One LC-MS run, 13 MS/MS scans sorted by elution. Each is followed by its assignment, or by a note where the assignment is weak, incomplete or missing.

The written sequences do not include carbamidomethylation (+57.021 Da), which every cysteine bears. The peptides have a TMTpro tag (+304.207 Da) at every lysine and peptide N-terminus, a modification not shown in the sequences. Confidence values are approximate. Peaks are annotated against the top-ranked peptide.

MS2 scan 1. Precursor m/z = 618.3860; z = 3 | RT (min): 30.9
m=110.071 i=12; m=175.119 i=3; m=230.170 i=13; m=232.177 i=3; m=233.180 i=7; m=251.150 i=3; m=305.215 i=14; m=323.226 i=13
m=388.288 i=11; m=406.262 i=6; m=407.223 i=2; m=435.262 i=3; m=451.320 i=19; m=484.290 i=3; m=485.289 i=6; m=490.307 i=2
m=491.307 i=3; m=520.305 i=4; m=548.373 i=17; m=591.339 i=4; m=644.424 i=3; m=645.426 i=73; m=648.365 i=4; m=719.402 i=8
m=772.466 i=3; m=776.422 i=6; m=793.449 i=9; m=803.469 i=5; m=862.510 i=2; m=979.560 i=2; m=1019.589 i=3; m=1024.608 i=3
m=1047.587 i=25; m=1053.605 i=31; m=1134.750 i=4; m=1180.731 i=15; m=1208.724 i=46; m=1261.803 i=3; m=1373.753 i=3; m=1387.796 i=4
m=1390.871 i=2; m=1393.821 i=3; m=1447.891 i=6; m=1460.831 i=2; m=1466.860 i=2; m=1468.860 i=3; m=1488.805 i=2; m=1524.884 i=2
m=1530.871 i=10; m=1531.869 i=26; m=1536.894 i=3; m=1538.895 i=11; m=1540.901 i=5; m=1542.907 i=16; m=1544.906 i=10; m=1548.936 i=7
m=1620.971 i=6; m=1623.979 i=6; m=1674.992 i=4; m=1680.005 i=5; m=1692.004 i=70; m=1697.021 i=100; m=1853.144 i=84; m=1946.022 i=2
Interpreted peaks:
  451.320 y1
  548.373 y2
  645.426 y3
  1134.750 y5
  1390.871 y9
  1447.891 y10
  406.262 b1
  520.305 b3
  591.339 b4
  648.365 b5
  719.402 b6
  776.422 b7
  1208.724 b8
  1180.731 a8
  1853.144 precursor
  305.215 intact tag
Assignment: TGGAGAGKPPK
Estimated probability: 99%
Backbone bonds with an ion: 10 of 10
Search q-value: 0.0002

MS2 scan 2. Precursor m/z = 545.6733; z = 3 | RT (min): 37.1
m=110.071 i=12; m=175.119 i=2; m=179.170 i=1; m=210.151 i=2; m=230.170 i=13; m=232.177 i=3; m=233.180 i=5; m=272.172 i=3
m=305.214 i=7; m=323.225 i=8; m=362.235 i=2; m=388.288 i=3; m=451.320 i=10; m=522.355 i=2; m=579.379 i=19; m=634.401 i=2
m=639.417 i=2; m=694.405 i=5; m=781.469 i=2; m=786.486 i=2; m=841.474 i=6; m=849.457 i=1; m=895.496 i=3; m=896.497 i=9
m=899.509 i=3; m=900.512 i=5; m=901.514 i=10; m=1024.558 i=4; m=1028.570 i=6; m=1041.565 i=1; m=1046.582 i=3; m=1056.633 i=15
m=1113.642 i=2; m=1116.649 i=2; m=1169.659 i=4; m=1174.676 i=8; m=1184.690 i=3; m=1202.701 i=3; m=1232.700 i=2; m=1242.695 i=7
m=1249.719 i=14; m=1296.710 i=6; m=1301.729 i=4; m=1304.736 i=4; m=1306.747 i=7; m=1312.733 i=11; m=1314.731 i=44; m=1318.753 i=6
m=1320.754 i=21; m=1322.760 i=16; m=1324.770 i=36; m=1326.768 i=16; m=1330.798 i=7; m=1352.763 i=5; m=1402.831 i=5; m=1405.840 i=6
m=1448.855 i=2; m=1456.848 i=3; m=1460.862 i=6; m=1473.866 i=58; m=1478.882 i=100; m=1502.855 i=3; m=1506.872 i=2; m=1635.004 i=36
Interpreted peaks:
  451.320 y1
  522.355 y2
  579.379 y3
  694.405 y4
  841.474 y5
  362.235 b1
  1056.633 b4
  1184.690 b6
  1635.004 precursor
  305.214 intact tag
Assignment: GKFDGAK
Estimated probability: 90%
Backbone bonds with an ion: 6 of 6
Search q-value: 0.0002

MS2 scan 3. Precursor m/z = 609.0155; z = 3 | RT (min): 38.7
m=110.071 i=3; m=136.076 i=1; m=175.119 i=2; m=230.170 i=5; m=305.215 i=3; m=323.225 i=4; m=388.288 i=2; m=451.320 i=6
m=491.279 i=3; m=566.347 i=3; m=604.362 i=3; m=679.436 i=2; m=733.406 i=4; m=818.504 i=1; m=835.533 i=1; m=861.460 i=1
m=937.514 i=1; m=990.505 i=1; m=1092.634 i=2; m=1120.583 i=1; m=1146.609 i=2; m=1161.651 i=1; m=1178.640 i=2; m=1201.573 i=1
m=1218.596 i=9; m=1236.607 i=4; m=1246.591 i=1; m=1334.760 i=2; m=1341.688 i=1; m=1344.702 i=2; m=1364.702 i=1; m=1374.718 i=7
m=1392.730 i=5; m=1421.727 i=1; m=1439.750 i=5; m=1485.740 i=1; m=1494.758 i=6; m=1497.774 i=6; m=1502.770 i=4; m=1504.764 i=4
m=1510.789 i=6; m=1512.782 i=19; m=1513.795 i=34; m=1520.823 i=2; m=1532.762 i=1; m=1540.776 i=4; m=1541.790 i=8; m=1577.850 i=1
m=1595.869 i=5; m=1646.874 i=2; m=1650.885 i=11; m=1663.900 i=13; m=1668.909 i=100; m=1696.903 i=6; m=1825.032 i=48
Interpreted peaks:
  451.320 y1
  566.347 y2
  679.436 y3
  835.533 y4
  1092.634 y6
  1334.760 y8
  491.279 b2
  604.362 b3
  733.406 b4
  861.460 b5
  990.505 b6
  1146.609 b7
  1374.718 b9
  818.504 y4-NH3
  1825.032 precursor
  305.215 intact tag
Assignment: GEIEQERIDK
Estimated probability: 50%
Lower-ranked matches: GEIEQERLDK 40%
The sequence fits with Ile and with Leu.

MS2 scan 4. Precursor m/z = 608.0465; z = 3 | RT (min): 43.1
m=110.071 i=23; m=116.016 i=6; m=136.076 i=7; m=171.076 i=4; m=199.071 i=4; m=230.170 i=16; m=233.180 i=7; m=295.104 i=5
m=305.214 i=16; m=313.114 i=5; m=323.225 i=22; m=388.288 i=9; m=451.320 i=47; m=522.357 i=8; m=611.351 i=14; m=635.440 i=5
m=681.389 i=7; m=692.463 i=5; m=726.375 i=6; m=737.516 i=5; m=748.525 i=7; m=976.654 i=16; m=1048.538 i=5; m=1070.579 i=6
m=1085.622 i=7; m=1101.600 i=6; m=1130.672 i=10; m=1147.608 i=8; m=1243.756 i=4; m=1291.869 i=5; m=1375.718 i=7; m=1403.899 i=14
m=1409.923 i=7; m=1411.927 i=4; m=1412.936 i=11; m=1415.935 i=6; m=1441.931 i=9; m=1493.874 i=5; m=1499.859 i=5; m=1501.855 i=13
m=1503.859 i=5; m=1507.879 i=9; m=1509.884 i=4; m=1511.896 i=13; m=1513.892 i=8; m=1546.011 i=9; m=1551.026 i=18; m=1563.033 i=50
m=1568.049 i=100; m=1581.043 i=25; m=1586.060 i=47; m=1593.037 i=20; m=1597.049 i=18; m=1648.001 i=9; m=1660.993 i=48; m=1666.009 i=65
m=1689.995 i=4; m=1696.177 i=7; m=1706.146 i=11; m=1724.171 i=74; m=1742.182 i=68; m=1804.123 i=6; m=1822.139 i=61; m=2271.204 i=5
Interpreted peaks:
  451.320 y1
  692.463 y3
  1085.622 y6
  737.516 b1
  1130.672 b4
  1243.756 b5
  1822.139 precursor
  136.076 imm. Y
  305.214 intact tag
Assignment: KYTELQK
Estimated probability: 90%
Backbone bonds with an ion: 4 of 6
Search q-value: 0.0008

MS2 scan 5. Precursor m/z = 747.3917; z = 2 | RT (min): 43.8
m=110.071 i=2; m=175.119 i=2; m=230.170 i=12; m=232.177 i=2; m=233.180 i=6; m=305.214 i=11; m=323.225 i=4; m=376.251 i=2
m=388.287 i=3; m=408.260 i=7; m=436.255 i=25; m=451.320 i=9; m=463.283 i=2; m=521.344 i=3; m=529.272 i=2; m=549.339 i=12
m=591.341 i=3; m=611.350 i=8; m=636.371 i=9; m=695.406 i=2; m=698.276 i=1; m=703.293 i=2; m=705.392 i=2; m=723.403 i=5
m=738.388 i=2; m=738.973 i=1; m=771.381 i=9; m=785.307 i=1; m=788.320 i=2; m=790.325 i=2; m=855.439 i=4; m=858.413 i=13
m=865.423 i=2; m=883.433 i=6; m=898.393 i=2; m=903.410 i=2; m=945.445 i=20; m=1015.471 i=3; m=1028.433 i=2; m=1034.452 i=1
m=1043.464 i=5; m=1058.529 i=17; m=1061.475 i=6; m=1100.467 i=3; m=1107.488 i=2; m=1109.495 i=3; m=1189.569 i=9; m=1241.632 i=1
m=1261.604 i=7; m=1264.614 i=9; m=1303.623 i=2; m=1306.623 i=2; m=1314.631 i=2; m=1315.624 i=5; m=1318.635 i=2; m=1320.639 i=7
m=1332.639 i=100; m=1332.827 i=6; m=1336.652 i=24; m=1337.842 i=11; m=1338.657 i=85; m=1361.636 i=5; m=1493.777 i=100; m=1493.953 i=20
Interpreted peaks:
  451.320 y1
  611.350 y2
  771.381 y3
  858.413 y4
  945.445 y5
  1058.529 y6
  436.255 b1
  549.339 b2
  636.371 b3
  723.403 b4
  883.433 b5
  1043.464 b6
  705.392 b4-H2O
  865.423 b5-H2O
  408.260 a1
  521.344 a2
  695.406 a4
  855.439 a5
  1015.471 a6
  738.388 precursor-H2O++
  1493.777 precursor
  305.214 intact tag
Assignment: MLSSCCK
Estimated probability: 99%
Backbone bonds with an ion: 6 of 6
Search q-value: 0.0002

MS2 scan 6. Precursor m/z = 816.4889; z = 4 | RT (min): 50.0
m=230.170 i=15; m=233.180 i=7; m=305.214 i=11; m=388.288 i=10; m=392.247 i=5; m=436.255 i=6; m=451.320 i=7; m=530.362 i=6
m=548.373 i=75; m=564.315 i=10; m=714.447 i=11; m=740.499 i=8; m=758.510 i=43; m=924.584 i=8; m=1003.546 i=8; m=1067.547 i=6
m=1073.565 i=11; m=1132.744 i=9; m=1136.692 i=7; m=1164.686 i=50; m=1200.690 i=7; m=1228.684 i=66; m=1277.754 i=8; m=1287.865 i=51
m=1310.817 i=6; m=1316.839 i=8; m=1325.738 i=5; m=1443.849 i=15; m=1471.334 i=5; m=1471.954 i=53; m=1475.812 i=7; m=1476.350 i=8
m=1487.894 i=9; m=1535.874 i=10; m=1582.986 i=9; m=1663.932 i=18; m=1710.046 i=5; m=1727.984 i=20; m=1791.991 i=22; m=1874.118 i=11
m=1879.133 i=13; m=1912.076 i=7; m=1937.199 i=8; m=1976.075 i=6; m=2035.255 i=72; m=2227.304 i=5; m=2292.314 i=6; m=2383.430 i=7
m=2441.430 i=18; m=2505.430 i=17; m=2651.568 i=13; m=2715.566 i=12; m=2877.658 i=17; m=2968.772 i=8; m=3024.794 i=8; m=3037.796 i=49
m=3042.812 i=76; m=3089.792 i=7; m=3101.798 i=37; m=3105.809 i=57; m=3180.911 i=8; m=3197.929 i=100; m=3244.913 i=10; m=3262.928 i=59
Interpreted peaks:
  451.320 y1
  548.373 y2
  758.510 y4
  1287.865 y6
  1471.954 y8
  2035.255 y13
  392.247 b1
  1228.684 b6
  1325.738 b7
  1535.874 b9
  1663.932 b10
  1791.991 b11
  1976.075 b13
  2505.430 b15
  2715.566 b17
  530.362 y2-H2O
  740.499 y4-H2O
  1582.986 y9-NH3
  1710.046 y10-H2O
  1164.686 b6-CH4SO
  1727.984 b11-CH4SO
  1912.076 b13-CH4SO
  2441.430 b15-CH4SO
  2651.568 b17-CH4SO
  1200.690 a6
  3262.928 precursor
  436.255 int(PPLQ)
  564.315 int(PPLQQ)
  714.447 int(PSPK)
  924.584 int(PSPKPI)
  305.214 intact tag
Assignment: SEGM(+15.99)AKPPLQQPSPKPIPK
Estimated probability: 99%
Backbone bonds with an ion: 10 of 18
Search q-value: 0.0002

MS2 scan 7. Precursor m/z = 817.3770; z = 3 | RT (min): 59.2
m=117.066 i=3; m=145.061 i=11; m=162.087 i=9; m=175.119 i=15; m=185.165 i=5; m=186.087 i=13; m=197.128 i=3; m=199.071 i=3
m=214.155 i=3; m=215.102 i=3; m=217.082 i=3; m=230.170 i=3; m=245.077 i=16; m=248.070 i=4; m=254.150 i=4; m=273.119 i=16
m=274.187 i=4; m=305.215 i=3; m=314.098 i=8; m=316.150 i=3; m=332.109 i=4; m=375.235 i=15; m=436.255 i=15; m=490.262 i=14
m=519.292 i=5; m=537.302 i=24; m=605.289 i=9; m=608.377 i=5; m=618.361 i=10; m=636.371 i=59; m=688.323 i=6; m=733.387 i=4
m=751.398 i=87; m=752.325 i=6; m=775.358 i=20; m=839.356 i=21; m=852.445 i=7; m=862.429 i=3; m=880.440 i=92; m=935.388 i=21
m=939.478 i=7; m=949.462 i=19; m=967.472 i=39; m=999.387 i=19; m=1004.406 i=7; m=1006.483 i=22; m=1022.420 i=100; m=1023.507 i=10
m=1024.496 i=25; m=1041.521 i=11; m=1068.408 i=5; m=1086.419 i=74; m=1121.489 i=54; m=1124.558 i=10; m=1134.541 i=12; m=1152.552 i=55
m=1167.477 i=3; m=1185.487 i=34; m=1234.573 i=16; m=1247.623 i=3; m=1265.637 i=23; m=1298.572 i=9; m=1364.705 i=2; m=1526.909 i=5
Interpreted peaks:
  175.119 y1
  274.187 y2
  375.235 y3
  490.262 y4
  605.289 y5
  752.325 y6
  839.356 y7
  999.387 y8
  1086.419 y9
  1185.487 y10
  1298.572 y11
  436.255 b1
  537.302 b2
  636.371 b3
  751.398 b4
  880.440 b5
  967.472 b6
  1024.496 b7
  1152.552 b8
  1265.637 b9
  1364.705 b10
  688.323 y6-CH4SO
  775.358 y7-CH4SO
  935.388 y8-CH4SO
  1022.420 y9-CH4SO
  1068.408 y9-H2O
  1121.489 y10-CH4SO
  1167.477 y10-H2O
  1234.573 y11-CH4SO
  519.292 b2-H2O
  618.361 b3-H2O
  733.387 b4-H2O
  862.429 b5-H2O
  949.462 b6-H2O
  1006.483 b7-H2O
  1134.541 b8-H2O
  1247.623 b9-H2O
  608.377 a3
  852.445 a5
  939.478 a6
  1124.558 a8
  117.066 int(SG-CO)
  145.061 int(SG)
  186.087 int(GQ)
  199.071 int(ES-H2O)
  215.102 int(VD)
  217.082 int(ES)
  245.077 int(DE)
  248.070 int(SC)
  273.119 int(SGQ)
  314.098 int(DES-H2O)
  316.150 int(TVD)
  332.109 int(DES)
  305.215 intact tag
Assignment: MTVDESGQLVSCSM(+15.99)DDTVR
Estimated probability: 99%
Backbone bonds with an ion: 18 of 18
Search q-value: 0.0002

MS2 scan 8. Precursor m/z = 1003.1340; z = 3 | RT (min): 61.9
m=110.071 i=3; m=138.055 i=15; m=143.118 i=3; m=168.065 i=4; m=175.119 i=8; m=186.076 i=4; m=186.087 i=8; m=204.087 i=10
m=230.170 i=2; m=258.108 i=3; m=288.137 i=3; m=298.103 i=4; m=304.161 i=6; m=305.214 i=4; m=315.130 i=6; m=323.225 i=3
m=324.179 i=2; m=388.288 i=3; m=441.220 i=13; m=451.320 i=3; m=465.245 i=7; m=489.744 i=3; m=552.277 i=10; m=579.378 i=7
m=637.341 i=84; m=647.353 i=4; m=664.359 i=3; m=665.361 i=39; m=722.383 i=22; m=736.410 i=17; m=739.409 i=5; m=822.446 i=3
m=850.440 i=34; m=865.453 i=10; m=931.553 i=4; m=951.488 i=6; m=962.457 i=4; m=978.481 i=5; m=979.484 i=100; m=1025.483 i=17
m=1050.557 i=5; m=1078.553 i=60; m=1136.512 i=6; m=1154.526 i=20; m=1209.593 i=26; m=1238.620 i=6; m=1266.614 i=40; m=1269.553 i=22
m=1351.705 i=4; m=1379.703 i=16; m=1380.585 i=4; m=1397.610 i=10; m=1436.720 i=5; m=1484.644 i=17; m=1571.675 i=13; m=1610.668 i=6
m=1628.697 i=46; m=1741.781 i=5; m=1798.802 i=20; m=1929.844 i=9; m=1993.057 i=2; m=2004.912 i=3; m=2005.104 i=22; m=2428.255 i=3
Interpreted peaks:
  175.119 y1
  304.161 y2
  441.220 y3
  637.341 y5
  736.410 y6
  865.453 y7
  1025.483 y8
  1154.526 y9
  1269.553 y10
  1397.610 y11
  1484.644 y12
  1571.675 y13
  1628.697 y14
  1741.781 y15
  1798.802 y16
  1929.844 y17
  465.245 b1
  552.277 b2
  665.361 b3
  722.383 b4
  850.440 b5
  979.484 b6
  1078.553 b7
  1209.593 b8
  1266.614 b9
  1379.703 b10
  1436.720 b11
  1136.512 y9-H2O
  1380.585 y11-NH3
  647.353 b3-H2O
  962.457 b6-NH3
  822.446 a5
  951.488 a6
  1050.557 a7
  1238.620 a9
  1351.705 a10
  186.087 int(GQ)
  258.108 int(QE)
  288.137 int(VMG)
  315.130 int(GQE)
  110.071 imm. H
  305.214 intact tag
Assignment: CSLGQEVMGIGSSQDECEVPVHER
Estimated probability: 99%
Backbone bonds with an ion: 22 of 23
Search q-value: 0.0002

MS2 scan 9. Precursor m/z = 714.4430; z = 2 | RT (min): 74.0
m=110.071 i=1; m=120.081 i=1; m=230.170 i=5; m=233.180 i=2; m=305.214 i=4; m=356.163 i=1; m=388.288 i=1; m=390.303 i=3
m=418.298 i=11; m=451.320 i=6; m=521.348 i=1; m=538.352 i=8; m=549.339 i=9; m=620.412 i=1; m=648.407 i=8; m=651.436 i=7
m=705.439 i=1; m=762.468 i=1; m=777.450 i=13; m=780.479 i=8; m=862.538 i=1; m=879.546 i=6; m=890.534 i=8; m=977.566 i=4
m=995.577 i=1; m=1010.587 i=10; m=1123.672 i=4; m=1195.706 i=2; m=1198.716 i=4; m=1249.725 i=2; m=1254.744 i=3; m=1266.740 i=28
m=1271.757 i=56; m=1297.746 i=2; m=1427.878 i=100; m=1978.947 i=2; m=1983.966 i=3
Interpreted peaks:
  451.320 y1
  538.352 y2
  651.436 y3
  780.479 y4
  879.546 y5
  1010.587 y6
  418.298 b1
  549.339 b2
  648.407 b3
  777.450 b4
  890.534 b5
  977.566 b6
  762.468 y4-H2O
  390.303 a1
  521.348 a2
  620.412 a3
  862.538 a5
  705.439 precursor-H2O++
  1427.878 precursor
  305.214 intact tag
Assignment: LMVELSK
Estimated probability: 99%
Backbone bonds with an ion: 6 of 6
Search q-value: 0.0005

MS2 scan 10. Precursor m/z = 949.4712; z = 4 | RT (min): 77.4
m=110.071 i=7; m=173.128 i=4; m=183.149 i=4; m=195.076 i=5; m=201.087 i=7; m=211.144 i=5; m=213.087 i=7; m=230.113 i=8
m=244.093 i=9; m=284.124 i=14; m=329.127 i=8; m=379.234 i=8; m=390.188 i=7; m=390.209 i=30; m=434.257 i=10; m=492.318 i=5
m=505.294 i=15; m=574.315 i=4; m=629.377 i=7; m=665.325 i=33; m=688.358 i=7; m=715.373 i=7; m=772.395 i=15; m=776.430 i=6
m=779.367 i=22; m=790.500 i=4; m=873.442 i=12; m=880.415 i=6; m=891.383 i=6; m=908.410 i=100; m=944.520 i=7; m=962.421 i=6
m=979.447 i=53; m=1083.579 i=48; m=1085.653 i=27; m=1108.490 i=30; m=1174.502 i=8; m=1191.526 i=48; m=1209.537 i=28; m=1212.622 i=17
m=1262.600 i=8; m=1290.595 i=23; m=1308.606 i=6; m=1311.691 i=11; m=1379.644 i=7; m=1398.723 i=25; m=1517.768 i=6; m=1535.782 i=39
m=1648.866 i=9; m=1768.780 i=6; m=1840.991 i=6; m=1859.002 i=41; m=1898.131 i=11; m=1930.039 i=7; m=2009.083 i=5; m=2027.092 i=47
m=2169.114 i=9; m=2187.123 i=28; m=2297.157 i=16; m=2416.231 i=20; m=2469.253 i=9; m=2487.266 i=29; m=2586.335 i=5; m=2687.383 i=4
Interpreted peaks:
  390.209 y4
  715.373 y7
  772.395 y8
  873.442 y9
  1083.579 y11
  1212.622 y12
  1311.691 y13
  1398.723 y14
  1535.782 y15
  1648.866 y16
  1859.002 y18
  1930.039 y19
  2027.092 y20
  2187.123 y21
  2416.231 y23
  2487.266 y24
  2586.335 y25
  2687.383 y26
  434.257 b1
  505.294 b2
  665.325 b3
  779.367 b4
  908.410 b5
  979.447 b6
  1108.490 b7
  1209.537 b8
  1308.606 b9
  1379.644 b10
  1768.780 b13
  1517.768 y15-H2O
  1840.991 y18-H2O
  2009.083 y20-H2O
  2169.114 y21-H2O
  2297.157 y22-H2O
  2469.253 y24-H2O
  891.383 b5-NH3
  962.421 b6-NH3
  1191.526 b8-H2O
  1290.595 b9-H2O
  880.415 a5
  183.149 int(PL-CO)
  201.087 int(EA)
  211.144 int(PL)
  230.113 int(TQ)
  244.093 int(NE)
  329.127 int(CPA)
  379.234 int(PAPL)
  492.318 int(PAPLI)
  629.377 int(PAPLIH)
  110.071 imm. H
Assignment: EACNEAETVATQCPAPLIHSVEPLTGPIDGGTR
Estimated probability: 99%
Backbone bonds with an ion: 24 of 32
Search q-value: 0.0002

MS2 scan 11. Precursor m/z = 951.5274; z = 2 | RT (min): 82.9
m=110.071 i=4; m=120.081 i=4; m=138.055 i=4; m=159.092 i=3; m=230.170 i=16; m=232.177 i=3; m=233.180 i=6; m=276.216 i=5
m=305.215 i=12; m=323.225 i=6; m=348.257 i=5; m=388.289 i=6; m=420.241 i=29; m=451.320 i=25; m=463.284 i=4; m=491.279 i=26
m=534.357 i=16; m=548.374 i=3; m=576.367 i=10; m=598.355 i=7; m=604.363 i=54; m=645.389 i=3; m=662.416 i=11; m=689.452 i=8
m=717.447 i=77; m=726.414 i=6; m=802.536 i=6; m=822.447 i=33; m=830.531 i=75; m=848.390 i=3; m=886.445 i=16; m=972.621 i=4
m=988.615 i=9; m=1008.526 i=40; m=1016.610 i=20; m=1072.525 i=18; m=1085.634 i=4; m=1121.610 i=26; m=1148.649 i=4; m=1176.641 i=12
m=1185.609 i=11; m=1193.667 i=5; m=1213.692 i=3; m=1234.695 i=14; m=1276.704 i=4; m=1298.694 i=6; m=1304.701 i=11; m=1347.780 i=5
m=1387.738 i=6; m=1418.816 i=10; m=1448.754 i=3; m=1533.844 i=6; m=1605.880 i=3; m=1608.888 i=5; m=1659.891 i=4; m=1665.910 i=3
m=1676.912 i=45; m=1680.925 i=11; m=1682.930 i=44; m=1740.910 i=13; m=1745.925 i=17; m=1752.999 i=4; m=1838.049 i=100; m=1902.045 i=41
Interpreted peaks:
  451.320 y1
  598.355 y2
  726.414 y3
  886.445 y4
  1072.525 y5
  1185.609 y6
  1298.694 y7
  420.241 b1
  491.279 b2
  604.363 b3
  717.447 b4
  830.531 b5
  1016.610 b6
  1176.641 b7
  1304.701 b8
  534.357 y2-CH4SO
  662.416 y3-CH4SO
  822.447 y4-CH4SO
  1008.526 y5-CH4SO
  1121.610 y6-CH4SO
  1234.695 y7-CH4SO
  1347.780 y8-CH4SO
  1418.816 y9-CH4SO
  1387.738 b9-CH4SO
  463.284 a2
  576.367 a3
  689.452 a4
  802.536 a5
  988.615 a6
  1148.649 a7
  1276.704 a8
  1902.045 precursor
  159.092 imm. W
  305.215 intact tag
Assignment: DALLLWCQM(+15.99)K
Estimated probability: 99%
Backbone bonds with an ion: 9 of 9
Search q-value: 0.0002

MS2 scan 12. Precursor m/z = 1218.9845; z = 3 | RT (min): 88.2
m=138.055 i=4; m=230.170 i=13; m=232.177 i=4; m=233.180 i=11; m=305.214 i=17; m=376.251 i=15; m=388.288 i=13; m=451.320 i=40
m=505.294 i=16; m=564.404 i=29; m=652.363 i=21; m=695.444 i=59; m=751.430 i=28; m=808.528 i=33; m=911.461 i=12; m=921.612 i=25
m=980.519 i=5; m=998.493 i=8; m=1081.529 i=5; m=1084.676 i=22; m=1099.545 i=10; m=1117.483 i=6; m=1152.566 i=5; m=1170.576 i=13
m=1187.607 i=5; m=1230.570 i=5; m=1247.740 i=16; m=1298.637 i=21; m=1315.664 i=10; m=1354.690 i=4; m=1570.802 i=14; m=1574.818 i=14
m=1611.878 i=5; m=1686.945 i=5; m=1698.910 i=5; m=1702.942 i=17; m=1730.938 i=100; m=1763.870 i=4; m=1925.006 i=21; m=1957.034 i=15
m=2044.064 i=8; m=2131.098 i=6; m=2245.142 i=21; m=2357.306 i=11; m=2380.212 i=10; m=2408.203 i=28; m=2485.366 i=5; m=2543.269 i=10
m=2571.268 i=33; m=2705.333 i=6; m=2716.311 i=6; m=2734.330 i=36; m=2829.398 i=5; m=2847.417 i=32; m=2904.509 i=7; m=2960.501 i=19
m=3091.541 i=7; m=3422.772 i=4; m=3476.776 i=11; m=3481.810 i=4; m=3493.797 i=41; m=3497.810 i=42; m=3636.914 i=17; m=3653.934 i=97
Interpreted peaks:
  451.320 y1
  564.404 y2
  695.444 y3
  808.528 y4
  921.612 y5
  1084.676 y6
  1247.740 y7
  1611.878 y10
  1698.910 y11
  1925.006 y13
  2357.306 y14
  2485.366 y15
  2904.509 y19
  376.251 b1
  505.294 b2
  652.363 b3
  751.430 b4
  911.461 b5
  998.493 b6
  1099.545 b7
  1170.576 b8
  1298.637 b9
  1730.938 b10
  1957.034 b12
  2044.064 b13
  2131.098 b14
  2245.142 b15
  2408.203 b16
  2571.268 b17
  2734.330 b18
  2847.417 b19
  2960.501 b20
  3091.541 b21
  1081.529 b7-H2O
  1152.566 b8-H2O
  2716.311 b18-H2O
  2829.398 b19-H2O
  1702.942 a10
  2380.212 a16
  2543.269 a17
  305.214 intact tag
Assignment: AEFVCSTAQKPESSNYYYLIMLK
Estimated probability: 99%
Backbone bonds with an ion: 21 of 22
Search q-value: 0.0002

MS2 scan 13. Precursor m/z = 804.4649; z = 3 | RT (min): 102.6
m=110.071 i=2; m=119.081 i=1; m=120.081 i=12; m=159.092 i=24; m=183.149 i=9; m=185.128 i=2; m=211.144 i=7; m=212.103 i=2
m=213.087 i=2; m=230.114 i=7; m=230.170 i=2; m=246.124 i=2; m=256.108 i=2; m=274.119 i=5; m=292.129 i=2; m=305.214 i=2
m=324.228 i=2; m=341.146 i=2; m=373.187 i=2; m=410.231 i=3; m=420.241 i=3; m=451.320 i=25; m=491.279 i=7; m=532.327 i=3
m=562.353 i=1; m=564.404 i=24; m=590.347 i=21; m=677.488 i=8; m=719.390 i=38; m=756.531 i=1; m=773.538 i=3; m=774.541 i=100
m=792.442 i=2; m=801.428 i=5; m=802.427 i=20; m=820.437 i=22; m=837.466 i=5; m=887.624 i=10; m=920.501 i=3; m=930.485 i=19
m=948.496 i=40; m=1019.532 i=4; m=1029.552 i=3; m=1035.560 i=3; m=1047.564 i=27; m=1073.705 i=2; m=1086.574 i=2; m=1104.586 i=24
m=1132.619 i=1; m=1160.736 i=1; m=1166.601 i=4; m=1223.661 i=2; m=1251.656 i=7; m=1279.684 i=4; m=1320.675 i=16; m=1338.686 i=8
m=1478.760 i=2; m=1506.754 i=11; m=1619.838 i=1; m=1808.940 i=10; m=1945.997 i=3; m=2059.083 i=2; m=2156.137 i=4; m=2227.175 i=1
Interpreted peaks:
  451.320 y1
  564.404 y2
  677.488 y3
  774.541 y4
  887.624 y5
  1073.705 y6
  1160.736 y7
  420.241 b1
  491.279 b2
  590.347 b3
  719.390 b4
  820.437 b5
  948.496 b6
  1047.564 b7
  1104.586 b8
  1251.656 b9
  1338.686 b10
  756.531 y4-H2O
  802.427 b5-H2O
  930.485 b6-H2O
  1029.552 b7-H2O
  1086.574 b8-H2O
  1320.675 b10-H2O
  1506.754 b11-H2O
  1619.838 b12-H2O
  562.353 a3
  792.442 a5
  920.501 a6
  1223.661 a9
  183.149 int(LP-CO)
  211.144 int(LP)
  212.103 int(TQ-H2O)
  230.114 int(TQ)
  246.124 int(SW-CO)
  256.108 int(SW-H2O)
  274.119 int(SW)
  292.129 int(GFS)
  324.228 int(LPL)
  120.081 imm. F
  159.092 imm. W
  305.214 intact tag
Assignment: DAVETQVGFSWLPLLK
Estimated probability: 99%
Backbone bonds with an ion: 15 of 15
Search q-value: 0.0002

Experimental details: Species: Rattus norvegicus. Sample conditions: material: hippocampus; time: young adult (8 weeks old at start); tmt mix: ethanol gavage and water gavage rats; fraction: 14. The digest was prepared with trypsin. Instrument | Q Exactive HF.